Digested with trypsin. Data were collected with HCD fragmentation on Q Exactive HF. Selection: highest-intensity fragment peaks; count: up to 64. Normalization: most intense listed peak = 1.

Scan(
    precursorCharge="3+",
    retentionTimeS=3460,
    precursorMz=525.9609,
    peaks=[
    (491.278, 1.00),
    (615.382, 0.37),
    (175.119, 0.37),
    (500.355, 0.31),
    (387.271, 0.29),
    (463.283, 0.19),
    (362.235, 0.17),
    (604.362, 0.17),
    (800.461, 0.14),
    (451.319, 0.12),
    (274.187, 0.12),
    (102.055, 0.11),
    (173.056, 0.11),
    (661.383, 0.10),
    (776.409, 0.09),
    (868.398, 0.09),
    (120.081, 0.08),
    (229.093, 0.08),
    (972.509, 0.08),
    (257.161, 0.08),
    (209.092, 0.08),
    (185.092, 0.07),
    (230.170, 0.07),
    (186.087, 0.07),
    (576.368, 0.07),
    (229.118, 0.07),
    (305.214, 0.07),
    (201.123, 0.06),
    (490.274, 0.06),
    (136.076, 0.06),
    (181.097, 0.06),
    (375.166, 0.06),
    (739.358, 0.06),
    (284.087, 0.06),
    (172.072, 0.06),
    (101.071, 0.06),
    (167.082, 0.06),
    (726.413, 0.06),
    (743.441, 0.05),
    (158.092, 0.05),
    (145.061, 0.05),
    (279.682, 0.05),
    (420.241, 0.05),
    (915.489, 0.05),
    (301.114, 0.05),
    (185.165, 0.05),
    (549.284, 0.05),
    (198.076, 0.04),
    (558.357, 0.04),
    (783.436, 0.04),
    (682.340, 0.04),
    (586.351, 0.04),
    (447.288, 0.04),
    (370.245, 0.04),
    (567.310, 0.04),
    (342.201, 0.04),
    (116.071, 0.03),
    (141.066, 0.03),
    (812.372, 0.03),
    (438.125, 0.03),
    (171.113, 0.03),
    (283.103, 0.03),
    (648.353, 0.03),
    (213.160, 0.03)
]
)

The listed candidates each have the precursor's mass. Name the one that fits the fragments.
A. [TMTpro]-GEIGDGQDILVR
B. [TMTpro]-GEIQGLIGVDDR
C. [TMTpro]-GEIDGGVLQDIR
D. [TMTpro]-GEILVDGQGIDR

Option A: [TMTpro]-GEIGDGQDILVR. Matched ions (b and y): 14 for A, 5 for B, 8 for C and 5 for D.

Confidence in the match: 99%
Marked peaks:
101.071: Q immonium
102.055: E immonium
145.061: internal-GD-CO
158.092: y1-NH3
171.113: internal-IG
173.056: internal-GD
175.119: y1
185.165: internal-LV-CO
186.087: internal-GQ
201.123: internal-DI-CO
213.160: internal-LV
229.118: internal-DI
257.161: y2-NH3
274.187: y2
301.114: internal-DGQ
305.214: tag ion
342.201: internal-DIL
362.235: b1
370.245: y3-NH3
387.271: y3
463.283: a2
491.278: b2
500.355: y4
576.368: a3
586.351: b3-H2O
604.362: b3
615.382: y5
661.383: b4
726.413: y6-NH3
743.441: y6
776.409: b5
783.436: y7-NH3
800.461: y7
915.489: y8
972.509: y9